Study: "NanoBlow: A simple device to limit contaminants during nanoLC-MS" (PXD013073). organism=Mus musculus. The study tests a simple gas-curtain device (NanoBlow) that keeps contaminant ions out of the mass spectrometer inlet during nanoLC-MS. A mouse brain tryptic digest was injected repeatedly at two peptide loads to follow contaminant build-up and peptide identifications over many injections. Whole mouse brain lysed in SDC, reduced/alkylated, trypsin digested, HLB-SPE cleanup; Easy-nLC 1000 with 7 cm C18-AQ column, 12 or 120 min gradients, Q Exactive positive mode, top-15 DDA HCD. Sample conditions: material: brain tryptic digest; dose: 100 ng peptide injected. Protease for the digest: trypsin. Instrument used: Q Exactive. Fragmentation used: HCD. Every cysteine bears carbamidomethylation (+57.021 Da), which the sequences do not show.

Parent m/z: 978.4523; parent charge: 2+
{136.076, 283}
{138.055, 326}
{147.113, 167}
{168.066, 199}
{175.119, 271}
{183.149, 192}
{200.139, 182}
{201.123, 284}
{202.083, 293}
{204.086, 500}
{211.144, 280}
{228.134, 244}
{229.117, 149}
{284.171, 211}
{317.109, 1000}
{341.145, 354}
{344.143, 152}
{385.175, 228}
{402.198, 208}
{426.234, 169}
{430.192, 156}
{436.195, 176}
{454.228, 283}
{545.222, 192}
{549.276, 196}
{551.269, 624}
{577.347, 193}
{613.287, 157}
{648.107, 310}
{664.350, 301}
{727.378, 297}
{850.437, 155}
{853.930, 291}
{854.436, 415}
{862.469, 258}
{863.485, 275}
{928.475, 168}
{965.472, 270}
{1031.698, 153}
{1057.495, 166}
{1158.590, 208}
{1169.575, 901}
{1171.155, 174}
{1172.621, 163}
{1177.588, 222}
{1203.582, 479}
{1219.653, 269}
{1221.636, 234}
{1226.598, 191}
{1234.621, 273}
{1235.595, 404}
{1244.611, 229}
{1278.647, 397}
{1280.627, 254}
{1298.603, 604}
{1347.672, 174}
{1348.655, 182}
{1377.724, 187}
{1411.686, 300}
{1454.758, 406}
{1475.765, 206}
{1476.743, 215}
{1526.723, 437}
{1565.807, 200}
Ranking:
* SNDIDLEGFDSVISSTEK [99%]
Modifications: none
Molecular formula: C82H130N20O35
Precursor error: -5.5 ppm
Explained intensity: 32%
Backbone bonds with an ion: 11 of 17
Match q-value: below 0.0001
Species: Mus musculus
Observed mass: 1954.890 Da
Residues whose order the peaks leave open: S1-N2, G8-F9, S11-V12, S14-E17
Ion assignments:
{136.076, 283} n/a
{138.055, 326} n/a
{147.113, 167} y1
{168.066, 199} n/a
{175.119, 271} n/a
{183.149, 192} n/a
{200.139, 182} n/a
{201.123, 284} n/a
{202.083, 293} b2
{204.086, 500} n/a
{211.144, 280} n/a
{228.134, 244} n/a
{229.117, 149} n/a
{284.171, 211} n/a
{317.109, 1000} b3
{341.145, 354} n/a
{344.143, 152} int. DID
{385.175, 228} n/a
{402.198, 208} a4
{426.234, 169} n/a
{430.192, 156} b4
{436.195, 176} n/a
{454.228, 283} n/a
{545.222, 192} b5
{549.276, 196} n/a
{551.269, 624} y5
{577.347, 193} n/a
{613.287, 157} n/a
{648.107, 310} n/a
{664.350, 301} y6
{727.378, 297} n/a
{850.437, 155} y8
{853.930, 291} n/a
{854.436, 415} n/a
{862.469, 258} n/a
{863.485, 275} n/a
{928.475, 168} n/a
{965.472, 270} y9
{1031.698, 153} n/a
{1057.495, 166} n/a
{1158.590, 208} n/a
{1169.575, 901} y11
{1171.155, 174} n/a
{1172.621, 163} n/a
{1177.588, 222} n/a
{1203.582, 479} n/a
{1219.653, 269} n/a
{1221.636, 234} n/a
{1226.598, 191} n/a
{1234.621, 273} n/a
{1235.595, 404} n/a
{1244.611, 229} n/a
{1278.647, 397} n/a
{1280.627, 254} n/a
{1298.603, 604} y12
{1347.672, 174} n/a
{1348.655, 182} n/a
{1377.724, 187} n/a
{1411.686, 300} y13
{1454.758, 406} n/a
{1475.765, 206} n/a
{1476.743, 215} n/a
{1526.723, 437} y14
{1565.807, 200} n/a